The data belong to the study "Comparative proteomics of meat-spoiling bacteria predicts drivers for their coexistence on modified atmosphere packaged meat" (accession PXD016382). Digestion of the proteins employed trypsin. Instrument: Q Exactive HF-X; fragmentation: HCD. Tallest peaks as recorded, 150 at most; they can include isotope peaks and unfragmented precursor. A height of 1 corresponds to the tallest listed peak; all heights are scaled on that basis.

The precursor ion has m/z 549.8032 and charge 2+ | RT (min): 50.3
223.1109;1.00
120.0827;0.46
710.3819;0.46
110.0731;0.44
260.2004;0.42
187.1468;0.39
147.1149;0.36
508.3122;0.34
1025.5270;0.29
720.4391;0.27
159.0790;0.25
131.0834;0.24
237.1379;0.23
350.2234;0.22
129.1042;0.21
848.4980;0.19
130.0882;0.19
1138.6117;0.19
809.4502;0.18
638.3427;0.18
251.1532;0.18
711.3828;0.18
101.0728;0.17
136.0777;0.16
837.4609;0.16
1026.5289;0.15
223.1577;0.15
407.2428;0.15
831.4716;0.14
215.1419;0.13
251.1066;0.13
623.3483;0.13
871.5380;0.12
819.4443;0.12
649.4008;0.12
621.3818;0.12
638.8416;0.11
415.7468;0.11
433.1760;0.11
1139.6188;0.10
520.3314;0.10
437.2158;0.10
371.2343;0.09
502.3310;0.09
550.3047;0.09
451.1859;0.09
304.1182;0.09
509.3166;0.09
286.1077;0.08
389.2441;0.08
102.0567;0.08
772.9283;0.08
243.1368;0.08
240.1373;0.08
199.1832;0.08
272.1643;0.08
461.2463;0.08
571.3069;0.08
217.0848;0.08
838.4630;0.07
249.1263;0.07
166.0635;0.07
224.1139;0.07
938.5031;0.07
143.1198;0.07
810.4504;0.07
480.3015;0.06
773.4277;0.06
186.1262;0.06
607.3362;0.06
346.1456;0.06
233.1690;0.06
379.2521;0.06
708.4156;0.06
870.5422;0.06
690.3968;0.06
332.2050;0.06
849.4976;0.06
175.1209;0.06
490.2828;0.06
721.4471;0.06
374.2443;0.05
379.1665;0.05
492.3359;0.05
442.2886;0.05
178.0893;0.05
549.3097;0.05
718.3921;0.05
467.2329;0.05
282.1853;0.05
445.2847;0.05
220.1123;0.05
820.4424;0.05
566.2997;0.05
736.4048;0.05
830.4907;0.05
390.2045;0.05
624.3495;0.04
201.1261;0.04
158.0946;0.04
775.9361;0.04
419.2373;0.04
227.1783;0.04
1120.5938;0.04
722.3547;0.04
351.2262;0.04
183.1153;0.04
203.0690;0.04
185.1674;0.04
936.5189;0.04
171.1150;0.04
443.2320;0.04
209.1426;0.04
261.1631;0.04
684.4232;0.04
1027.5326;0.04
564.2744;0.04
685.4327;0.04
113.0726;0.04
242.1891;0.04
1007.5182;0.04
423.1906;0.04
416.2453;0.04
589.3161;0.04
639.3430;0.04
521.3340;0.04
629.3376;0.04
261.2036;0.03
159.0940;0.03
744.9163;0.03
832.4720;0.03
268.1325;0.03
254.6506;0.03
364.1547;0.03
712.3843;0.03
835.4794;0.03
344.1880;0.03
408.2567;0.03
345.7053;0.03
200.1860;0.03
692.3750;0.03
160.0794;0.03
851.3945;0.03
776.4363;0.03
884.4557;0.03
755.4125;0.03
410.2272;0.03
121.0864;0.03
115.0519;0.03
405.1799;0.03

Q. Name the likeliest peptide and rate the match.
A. SYQAFLEIK 99%

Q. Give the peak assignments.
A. 101.0728 -> imm. Q, 102.0567 -> imm. E, 120.0827 -> imm. F, 121.0864 -> imm. F iso1, 129.1042 -> y1-H2O, 130.0882 -> y1-NH3, 136.0777 -> imm. Y, 147.1149 -> y1, 223.1109 -> a2, 224.1139 -> a2 iso1, 242.1891 -> y2-H2O, 251.1066 -> b2, 260.2004 -> y2, 261.2036 -> y2 iso1, 371.2343 -> y3-H2O, 379.1665 -> b3, 389.2441 -> y3, 390.2045 -> int(FLE), 415.7468 -> y7-H2O++, 416.2453 -> y7-H2O++ iso1, 433.1760 -> b4-NH3, 461.2463 -> int(AFLE), 502.3310 -> y4, 649.4008 -> y5, 720.4391 -> y6, 721.4471 -> y6 iso1, 830.4907 -> y7-H2O, 831.4716 -> y7-NH3, 832.4720 -> y7-NH3 iso1, 848.4980 -> y7, 849.4976 -> y7 iso1
Further peaks fit a co-eluting peptide: TGLVHISEVSDTFIK [z=3] - 159.0790 -> b2, 272.1643 -> b3, 621.3818 -> b6, 623.3483 -> y5, 708.4156 -> b7, 710.3819 -> y6, 809.4502 -> y7, 837.4609 -> b8, 1025.5270 -> y9, 1138.6117 -> y10